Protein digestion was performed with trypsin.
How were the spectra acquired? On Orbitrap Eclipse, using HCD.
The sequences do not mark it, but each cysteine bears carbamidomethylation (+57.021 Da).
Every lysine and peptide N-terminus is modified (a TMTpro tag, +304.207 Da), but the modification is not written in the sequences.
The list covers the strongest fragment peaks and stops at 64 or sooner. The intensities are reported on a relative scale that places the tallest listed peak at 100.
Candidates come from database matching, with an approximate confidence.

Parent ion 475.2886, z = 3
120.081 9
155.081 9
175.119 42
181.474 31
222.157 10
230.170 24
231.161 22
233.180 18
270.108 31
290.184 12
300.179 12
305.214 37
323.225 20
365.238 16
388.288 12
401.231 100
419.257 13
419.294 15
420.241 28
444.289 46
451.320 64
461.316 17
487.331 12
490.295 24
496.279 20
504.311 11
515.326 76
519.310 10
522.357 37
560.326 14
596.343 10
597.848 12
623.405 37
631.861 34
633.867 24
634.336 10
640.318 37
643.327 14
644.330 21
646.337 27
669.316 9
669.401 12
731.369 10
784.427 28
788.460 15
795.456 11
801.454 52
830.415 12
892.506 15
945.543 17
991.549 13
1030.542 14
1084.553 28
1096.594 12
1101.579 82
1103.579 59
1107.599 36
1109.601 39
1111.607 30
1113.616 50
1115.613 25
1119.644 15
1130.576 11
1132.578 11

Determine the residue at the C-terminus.
K = lysine.

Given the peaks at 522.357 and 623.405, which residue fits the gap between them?
Between the peaks lies a gap of 101.048, matching threonine (T), for which the residue mass is 101.048.

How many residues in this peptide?
The peptide is 8 residues long.

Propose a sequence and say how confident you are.
RAPGDTAK
Reliability: 99%
Other possibilities: none in contention

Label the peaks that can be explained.
ion	m/z
y1	451.320
y2	522.357
y3	623.405
y5	795.456
y6	892.506
b1	461.316
b1²⁺	231.161
b5	801.454
b5²⁺	401.231
b2-NH3	515.326
b4-NH3	669.401
b5-NH3	784.427
internal-PGD	270.108
cleaved tag	305.214